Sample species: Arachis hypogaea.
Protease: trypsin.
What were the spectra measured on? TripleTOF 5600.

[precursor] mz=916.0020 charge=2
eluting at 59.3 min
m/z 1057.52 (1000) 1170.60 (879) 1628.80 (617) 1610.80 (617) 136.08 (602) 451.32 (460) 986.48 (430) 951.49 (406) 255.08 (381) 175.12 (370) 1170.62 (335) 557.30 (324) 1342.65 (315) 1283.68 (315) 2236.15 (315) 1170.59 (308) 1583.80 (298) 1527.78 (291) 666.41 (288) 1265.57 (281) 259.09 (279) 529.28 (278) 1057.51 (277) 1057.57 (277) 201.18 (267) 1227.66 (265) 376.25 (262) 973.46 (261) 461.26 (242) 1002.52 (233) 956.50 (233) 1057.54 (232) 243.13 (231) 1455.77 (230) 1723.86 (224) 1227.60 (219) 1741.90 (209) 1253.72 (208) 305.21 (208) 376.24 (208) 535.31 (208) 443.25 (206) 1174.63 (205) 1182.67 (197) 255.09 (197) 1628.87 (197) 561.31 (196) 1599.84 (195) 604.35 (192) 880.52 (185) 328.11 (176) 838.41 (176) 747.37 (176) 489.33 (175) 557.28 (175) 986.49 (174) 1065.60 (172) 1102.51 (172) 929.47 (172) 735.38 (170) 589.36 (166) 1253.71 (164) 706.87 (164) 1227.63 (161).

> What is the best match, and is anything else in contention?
{"(itraq8)-AIDYLLSSFENVR": "99%"}

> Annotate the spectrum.
136.08 is Imm-Y; 951.49 is y8; 175.12 is y1; 1342.65 is y11; 376.25 is b1; 1455.77 is y12; 604.35 is b3; 880.52 is b5; 838.41 is y7; 489.33 is b2; 1227.63 is y10

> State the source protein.
DUF7903 domain-containing protein (Ahy_B01g051671, A0A445AMH8), residues 144 to 156 (other genes whose proteins hold it: 1).

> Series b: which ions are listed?
b1, b2, b3 and b5.

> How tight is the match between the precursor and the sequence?
+3.5 ppm, based on a calculated m/z of 915.9988.

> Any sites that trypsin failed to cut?
None.